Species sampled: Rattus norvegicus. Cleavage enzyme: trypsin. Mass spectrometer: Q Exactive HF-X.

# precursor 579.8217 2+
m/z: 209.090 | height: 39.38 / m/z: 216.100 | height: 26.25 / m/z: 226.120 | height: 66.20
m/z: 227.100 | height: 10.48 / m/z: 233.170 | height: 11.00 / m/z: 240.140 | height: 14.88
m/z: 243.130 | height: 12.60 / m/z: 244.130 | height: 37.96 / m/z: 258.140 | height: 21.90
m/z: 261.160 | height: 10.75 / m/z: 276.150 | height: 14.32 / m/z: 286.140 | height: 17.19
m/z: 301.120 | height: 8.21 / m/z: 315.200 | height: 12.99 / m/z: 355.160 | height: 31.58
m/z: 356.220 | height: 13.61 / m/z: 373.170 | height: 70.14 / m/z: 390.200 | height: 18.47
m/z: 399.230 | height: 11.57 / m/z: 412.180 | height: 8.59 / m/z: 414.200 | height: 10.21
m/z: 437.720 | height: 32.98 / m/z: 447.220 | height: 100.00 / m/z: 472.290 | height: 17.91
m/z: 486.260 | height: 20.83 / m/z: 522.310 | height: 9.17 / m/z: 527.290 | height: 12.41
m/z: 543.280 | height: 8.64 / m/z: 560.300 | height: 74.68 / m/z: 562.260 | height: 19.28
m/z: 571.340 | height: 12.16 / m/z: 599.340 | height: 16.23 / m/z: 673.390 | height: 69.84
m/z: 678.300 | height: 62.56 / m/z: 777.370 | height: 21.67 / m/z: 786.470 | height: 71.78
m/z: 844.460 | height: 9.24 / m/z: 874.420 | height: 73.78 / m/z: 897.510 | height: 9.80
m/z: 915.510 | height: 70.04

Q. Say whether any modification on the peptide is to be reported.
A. No modification to report.

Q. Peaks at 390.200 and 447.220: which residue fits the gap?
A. Gap: 57.020 | Match: glycine (G) | Residue mass: 57.021

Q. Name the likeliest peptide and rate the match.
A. DKELLIGNEK - 99%

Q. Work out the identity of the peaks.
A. {"b_2-H2O": 226.120, "b_2-NH3": 227.100, "b_2": 244.130, "y_2-H2O": 258.140, "y_2": 276.150, "b_3-H2O": 355.160, "internal ELL": 356.220, "b_3": 373.170, "y_3": 390.200, "internal IGNE": 414.200, "y_4": 447.220, "b_4": 486.260, "y_9++": 522.310, "y_5-NH3": 543.280, "y_5": 560.300, "b_5": 599.340, "y_6": 673.390, "y_7": 786.470, "y_8-H2O": 897.510, "y_8": 915.510}

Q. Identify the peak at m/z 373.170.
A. m/z 373.170 corresponds to b_3, i.e. the first 3 residues (DKE), charge 1+.